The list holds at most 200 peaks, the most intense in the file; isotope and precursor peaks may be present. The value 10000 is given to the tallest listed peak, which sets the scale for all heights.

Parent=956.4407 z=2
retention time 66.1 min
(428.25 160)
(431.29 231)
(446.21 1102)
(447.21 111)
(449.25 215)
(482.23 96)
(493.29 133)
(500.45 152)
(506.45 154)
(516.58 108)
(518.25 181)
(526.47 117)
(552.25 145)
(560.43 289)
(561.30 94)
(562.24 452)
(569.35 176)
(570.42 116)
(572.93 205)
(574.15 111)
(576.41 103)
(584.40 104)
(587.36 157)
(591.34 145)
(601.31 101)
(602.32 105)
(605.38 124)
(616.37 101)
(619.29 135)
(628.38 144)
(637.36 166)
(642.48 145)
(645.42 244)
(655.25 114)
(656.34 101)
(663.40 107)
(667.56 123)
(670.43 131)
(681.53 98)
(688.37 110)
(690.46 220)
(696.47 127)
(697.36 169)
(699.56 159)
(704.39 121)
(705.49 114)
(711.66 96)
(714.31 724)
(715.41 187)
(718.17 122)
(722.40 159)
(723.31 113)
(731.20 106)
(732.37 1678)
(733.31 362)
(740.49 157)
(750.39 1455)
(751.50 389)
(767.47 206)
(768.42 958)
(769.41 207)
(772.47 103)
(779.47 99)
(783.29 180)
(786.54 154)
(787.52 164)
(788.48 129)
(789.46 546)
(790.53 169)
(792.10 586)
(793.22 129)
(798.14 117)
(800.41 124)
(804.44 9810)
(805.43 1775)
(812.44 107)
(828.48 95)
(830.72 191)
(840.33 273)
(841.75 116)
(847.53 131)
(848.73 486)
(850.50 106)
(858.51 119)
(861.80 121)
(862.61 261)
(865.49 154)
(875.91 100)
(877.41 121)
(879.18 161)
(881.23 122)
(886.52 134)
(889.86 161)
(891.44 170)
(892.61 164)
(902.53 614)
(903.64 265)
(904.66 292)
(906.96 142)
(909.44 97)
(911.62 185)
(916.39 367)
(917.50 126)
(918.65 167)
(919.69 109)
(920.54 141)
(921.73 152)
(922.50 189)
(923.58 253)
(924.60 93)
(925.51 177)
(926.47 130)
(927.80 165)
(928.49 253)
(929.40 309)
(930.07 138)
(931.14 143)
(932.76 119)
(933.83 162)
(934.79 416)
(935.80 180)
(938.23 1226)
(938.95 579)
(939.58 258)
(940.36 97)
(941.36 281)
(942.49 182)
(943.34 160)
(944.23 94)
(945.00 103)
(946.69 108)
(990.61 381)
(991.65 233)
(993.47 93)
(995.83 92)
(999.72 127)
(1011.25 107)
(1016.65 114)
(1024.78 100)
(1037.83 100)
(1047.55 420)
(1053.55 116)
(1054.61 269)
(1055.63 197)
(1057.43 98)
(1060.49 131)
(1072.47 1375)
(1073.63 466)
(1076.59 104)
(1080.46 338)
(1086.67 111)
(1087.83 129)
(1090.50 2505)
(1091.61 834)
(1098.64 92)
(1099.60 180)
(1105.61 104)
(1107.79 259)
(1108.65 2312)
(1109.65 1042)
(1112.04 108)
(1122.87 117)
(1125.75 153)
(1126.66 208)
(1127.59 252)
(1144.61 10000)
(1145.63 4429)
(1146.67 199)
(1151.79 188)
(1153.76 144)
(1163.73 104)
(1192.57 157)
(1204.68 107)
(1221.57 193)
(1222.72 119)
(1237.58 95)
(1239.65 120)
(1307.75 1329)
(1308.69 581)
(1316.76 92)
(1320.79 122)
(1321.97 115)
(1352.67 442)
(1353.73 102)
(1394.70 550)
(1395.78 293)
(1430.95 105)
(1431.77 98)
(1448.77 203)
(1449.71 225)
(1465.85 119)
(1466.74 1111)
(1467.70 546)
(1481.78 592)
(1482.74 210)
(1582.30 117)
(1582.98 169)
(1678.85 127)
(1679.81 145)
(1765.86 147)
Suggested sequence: SEITSSYPGWPFNPDSK [0.99]
Calculated monoisotopic mass: 1910.8687 Da | Mass error: -0.9 ppm | Matched intensity: 62% | Backbone bonds with an ion: 10 of 16 | Species: Butyrivibrio fibrisolvens | Neutral mass: 1910.867 Da
Labelled peaks:
  446.21 y(4)
  560.43 y(5)
  804.44 y(7)
  990.61 y(8)
  1047.55 y(9)
  1144.61 y(10)
  572.93 y(10)++
  1307.75 y(11)
  1394.70 y(12)
  1481.78 y(13)
  792.10 y(14)++
  431.29 b(4)
  768.42 b(7)
  1108.65 b(10)
  1352.67 b(12)
  1466.74 b(13)
  690.46 y(6)-NH3
  1126.66 y(10)-H2O
  1127.59 y(10)-NH3
  732.37 y(13)-H2O++
  750.39 b(7)-H2O
  1090.50 b(10)-H2O
  1448.77 b(13)-H2O
  1449.71 b(13)-NH3
  447.21 y(4) iso1
  561.30 y(5) iso1
  751.50 b(7)-H2O iso1
  769.41 b(7) iso1
  805.43 y(7) iso1
  991.65 y(8) iso1
  1091.61 b(10)-H2O iso1
  1109.65 b(10) iso1
  1145.63 y(10) iso1
  1308.69 y(11) iso1
  1353.73 b(12) iso1
  1395.78 y(12) iso1
  1467.70 b(13) iso1
  1482.74 y(13) iso1

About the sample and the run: The protease used was trypsin. MS2 fragmentation method: CID. MS2 resolution: low (0.5 m/z tolerance).